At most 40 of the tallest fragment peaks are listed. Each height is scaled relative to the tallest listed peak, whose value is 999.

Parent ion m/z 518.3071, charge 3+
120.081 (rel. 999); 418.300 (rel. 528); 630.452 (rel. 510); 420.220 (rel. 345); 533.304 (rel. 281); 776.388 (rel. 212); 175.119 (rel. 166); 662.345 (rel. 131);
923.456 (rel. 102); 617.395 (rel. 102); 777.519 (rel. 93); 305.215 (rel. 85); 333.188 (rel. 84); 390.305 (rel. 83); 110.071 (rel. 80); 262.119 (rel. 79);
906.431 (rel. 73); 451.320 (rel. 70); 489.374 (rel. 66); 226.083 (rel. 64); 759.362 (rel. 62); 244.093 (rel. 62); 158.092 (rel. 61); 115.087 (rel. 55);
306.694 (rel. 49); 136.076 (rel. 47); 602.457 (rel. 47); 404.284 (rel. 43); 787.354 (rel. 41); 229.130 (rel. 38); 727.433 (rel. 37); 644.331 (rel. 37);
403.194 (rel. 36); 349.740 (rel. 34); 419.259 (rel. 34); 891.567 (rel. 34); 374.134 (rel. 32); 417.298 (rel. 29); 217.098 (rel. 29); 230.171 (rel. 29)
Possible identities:
#1 (tmtpro)-LVIFNELSSAR (confidence 99%)
Modifications: a TMTpro tag on the N-terminus; Intensity explained: 86%; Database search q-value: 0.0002; From protein: Integrator complex subunit 1 (INTS1, Q8N201); Observed mass: 1551.899 Da
Assigned peaks: 120.081 = Imm-F, 418.300 = b1, 630.452 = b3, 420.220 = y4, 533.304 = y5, 776.388 = y7, 175.119 = y1, 662.345 = y6, 923.456 = y8, 777.519 = b4, 305.215 = cleaved tag, 333.188 = y3, 390.305 = a1, 262.119 = int. FN, 906.431 = y8-17, 489.374 = a2, 226.083 = int. NE-18, 759.362 = y7-17, 244.093 = int. NE, 158.092 = y1-17, 602.457 = a3, 229.130 = y2-17, 644.331 = y6-18, 403.194 = y4-17, 891.567 = b5

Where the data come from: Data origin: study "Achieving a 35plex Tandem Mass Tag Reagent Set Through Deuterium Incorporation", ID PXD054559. Sample: Homo sapiens. The sample: material: cells. The protein sample was treated with trypsin for digestion. Peptides were fragmented with HCD.